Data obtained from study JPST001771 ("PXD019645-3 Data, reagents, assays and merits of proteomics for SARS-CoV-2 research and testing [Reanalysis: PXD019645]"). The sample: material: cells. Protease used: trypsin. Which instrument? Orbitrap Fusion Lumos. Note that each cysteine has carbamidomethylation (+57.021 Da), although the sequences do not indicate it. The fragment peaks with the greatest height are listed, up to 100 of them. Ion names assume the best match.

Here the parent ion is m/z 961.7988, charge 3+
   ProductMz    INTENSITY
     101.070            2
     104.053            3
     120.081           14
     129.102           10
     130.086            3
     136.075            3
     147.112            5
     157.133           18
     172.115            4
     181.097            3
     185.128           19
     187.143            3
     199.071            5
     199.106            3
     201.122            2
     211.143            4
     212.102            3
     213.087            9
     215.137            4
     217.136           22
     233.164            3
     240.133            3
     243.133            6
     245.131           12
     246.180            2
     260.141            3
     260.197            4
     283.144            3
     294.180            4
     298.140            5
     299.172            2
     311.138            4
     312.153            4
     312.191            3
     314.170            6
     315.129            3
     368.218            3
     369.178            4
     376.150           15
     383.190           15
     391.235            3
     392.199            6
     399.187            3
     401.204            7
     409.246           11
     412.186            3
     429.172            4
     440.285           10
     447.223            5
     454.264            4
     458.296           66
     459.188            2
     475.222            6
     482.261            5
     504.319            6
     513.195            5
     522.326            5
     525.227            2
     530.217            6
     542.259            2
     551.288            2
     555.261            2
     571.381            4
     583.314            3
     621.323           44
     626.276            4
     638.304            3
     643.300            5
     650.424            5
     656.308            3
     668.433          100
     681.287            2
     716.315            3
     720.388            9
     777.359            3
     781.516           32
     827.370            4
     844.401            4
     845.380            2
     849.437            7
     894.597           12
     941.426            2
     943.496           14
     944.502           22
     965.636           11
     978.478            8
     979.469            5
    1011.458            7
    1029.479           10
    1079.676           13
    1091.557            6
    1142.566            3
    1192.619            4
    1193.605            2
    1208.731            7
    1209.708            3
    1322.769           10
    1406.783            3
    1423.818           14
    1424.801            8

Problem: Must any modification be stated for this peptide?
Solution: Nope.

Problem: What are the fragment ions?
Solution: 621.32 y5; 217.14 a2; 376.15 PDY internal; 120.08 Imm-F; 245.13 b2; 409.25 y3; 129.10 y1-H2O; 720.39 y6; 978.48 y8; 849.44 y7; 1091.56 y9; 392.20 b3; 147.11 y1; 1192.62 y10; 312.15 VPD internal; 412.19 FYT internal; 136.08 Imm-Y; 104.05 Imm-M; 656.31 b5; 391.24 y3-H2O; 638.30 b5-H2O; 130.09 y1-NH3; 246.18 y2; 555.26 b4; 101.07 Imm-Q

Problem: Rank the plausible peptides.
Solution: MLFYTMKPSETSFQTLEEVPDYVK
Estimated probability: 0.99
Likely interfering peptide: ALESVTNENAIIPLPTIK [z=2] - 185.13 b2; 260.20 y2; 314.17 b3; 401.20 b4; 458.30 y4; 571.38 y5; 668.43 y6; 781.52 y7; 844.40 b8; 894.60 y8; 965.64 y9; 1029.48 b10; 1079.68 y10; 1142.57 b11; 1322.77 y12; 1423.82 y13